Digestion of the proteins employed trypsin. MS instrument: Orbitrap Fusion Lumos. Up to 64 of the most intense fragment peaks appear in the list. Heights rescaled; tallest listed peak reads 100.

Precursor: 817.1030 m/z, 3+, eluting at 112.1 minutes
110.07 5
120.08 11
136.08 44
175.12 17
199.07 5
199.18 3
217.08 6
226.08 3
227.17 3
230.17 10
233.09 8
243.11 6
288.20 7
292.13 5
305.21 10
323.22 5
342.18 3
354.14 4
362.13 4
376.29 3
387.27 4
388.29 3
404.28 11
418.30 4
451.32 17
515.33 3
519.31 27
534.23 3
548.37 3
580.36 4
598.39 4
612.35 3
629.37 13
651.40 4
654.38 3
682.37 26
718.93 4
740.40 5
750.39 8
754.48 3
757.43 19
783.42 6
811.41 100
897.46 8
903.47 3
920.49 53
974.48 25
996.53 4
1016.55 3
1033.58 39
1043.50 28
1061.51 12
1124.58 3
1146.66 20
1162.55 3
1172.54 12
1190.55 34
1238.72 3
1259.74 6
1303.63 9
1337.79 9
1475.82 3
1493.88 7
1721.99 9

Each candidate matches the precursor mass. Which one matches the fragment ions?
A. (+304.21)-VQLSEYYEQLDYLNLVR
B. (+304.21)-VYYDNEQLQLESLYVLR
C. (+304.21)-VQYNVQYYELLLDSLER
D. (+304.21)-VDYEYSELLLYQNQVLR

(+304.21)-VDYEYSELLLYQNQVLR, choice D. The number of matched b and y ions is 3 for A, 4 for B, 2 for C and 19 for D.

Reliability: 99%
Peaks accounted for:
  136.08 immonium Y
  175.12 y(1)
  199.07 int SE-H2O
  199.18 int LL-CO
  217.08 int SE
  227.17 int LL
  243.11 int QN
  288.20 y(2)
  292.13 int YQ
  305.21 whole tag
  342.18 int NQV
  376.29 a(1)
  387.27 y(3)
  404.28 b(1)
  515.33 y(4)
  519.31 b(2)
  534.23 int YQNQ
  612.35 y(5)-NH3
  629.37 y(5)
  654.38 a(3)
  682.37 b(3)
  740.40 y(6)-NH3
  757.43 y(6)
  783.42 a(4)
  811.41 b(4)
  903.47 y(7)-NH3
  920.49 y(7)
  974.48 b(5)
  1016.55 y(8)-NH3
  1033.58 y(8)
  1043.50 b(6)-H2O
  1061.51 b(6)
  1146.66 y(9)
  1162.55 a(7)
  1172.54 b(7)-H2O
  1190.55 b(7)
  1259.74 y(10)
  1303.63 b(8)
  1475.82 y(12)